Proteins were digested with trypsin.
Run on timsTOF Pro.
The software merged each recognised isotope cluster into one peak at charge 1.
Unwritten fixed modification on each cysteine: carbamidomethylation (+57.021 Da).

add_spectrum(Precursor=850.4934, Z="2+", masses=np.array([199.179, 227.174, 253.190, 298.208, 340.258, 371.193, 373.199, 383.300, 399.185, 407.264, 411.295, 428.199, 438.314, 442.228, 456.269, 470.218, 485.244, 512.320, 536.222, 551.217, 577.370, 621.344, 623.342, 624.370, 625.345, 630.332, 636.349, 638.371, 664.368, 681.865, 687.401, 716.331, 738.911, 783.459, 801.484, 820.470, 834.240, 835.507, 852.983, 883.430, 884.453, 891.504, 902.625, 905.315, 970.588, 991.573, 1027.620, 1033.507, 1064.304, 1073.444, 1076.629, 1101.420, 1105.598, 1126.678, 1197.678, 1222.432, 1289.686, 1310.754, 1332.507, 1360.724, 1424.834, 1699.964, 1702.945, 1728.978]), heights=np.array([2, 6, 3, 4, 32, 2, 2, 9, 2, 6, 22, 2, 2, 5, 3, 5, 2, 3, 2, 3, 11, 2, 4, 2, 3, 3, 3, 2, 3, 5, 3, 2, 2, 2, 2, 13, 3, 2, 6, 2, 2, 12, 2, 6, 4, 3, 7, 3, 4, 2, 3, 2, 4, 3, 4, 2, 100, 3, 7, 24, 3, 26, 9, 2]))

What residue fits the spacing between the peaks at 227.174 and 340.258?
gap=113.084; residue=leucine or isoleucine (L/I); residue mass=113.084

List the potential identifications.
LLLAPSDVAGWGIFIK (prob. 0.99)

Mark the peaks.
{"y3": 407.264, "y5": 577.370, "y7": 820.470, "y8": 891.504, "y10": 1105.598, "y12": 1289.686, "y13": 1360.724, "b2": 227.174, "b3": 340.258, "b4": 411.295, "a2": 199.179, "a4": 383.300, "precursor": 1699.964, "internal PSDV": 399.185}

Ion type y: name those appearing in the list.
y3, y5, y7, y8, y10, y12 and y13.